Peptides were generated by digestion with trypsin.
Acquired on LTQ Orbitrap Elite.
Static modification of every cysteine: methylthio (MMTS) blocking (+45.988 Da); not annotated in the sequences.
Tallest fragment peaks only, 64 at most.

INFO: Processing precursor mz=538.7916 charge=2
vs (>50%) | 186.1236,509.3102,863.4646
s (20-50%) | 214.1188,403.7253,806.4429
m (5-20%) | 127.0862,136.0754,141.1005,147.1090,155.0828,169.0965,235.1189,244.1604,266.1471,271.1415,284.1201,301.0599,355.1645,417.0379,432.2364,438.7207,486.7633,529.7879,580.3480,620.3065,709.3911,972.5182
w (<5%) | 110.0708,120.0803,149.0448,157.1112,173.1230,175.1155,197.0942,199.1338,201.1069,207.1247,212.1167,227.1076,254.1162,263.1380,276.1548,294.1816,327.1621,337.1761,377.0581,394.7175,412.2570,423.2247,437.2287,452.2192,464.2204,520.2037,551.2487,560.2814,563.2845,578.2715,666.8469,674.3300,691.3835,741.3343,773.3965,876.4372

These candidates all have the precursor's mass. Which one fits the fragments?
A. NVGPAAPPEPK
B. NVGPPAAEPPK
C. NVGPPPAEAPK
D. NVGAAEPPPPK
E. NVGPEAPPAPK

NVGPEAPPAPK, candidate E. b and y ions matched in the spectrum: 7 for A, 7 for B, 7 for C, 6 for D and 10 for E.

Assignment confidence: 99%
Labelled peaks: GP-CO internal 127.0862; GP internal 155.0828; AP internal 169.0965; a2 186.1236; b2-NH3 197.0942; b2 214.1188; b3-NH3 254.1162; b3 271.1415; GPEA internal 355.1645; y8-H2O++ 394.7175; y8++ 403.7253; y4 412.2570; y9++ 432.2364; y5 509.3102; precursor-H2O++ 529.7879; b6-NH3 551.2487; PEAPPA internal 563.2845; y6 580.3480; y7-H2O 691.3835; y7 709.3911; y8 806.4429; y9 863.4646